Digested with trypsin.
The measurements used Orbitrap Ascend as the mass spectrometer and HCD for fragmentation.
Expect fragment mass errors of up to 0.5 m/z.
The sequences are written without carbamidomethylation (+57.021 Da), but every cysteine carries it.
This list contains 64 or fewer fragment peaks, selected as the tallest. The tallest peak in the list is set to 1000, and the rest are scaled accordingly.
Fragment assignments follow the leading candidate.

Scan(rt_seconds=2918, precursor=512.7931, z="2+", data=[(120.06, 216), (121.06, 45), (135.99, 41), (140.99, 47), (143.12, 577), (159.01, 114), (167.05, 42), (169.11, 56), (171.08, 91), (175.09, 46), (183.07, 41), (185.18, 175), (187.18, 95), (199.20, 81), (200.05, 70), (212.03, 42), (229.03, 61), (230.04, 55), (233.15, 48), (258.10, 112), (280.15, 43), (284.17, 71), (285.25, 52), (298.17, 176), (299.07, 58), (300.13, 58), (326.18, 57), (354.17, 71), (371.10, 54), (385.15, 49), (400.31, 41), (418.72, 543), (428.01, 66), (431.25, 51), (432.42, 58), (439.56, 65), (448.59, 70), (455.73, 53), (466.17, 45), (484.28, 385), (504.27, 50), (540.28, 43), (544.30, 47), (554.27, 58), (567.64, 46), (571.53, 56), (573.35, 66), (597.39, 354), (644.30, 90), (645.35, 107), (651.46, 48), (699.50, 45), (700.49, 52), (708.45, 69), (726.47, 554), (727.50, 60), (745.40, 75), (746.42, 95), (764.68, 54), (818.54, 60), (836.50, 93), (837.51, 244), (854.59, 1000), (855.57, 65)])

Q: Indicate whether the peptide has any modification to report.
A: Yes. What should be reported: a heavy SILAC label on R8.

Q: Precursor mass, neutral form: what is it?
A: 1023.572 Da, obtained as 2 × (m/z − 1.00728).

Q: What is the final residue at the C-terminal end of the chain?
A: The residue is arginine (R).

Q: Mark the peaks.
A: 185.18 -> y1 +R[Label:13C(6)15N(4)] | 298.17 -> y2 +L | 484.28 -> y3 +W | 597.39 -> y4 +L | 726.47 -> y5 +E | 854.59 -> y6 +Q | 171.08 -> b2 +AV | 708.45 -> y5-H2O | 836.50 -> y6-H2O | 837.51 -> y6-NH3 | 418.72 -> y6-H2O^2 | 143.12 -> a2 | 159.01 -> Imm-W | 855.57 -> y6+i

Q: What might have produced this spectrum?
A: AVQELWLR[Label:13C(6)15N(4)]
Match confidence: almost certain

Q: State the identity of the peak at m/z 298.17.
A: m/z 298.17, ion y2, the last 2 residues (LR), charge 1+.

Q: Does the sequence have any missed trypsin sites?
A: None.

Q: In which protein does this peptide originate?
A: Enoyl-CoA delta isomerase 1, mitochondrial (ECI1, P42126), residues 127 to 134.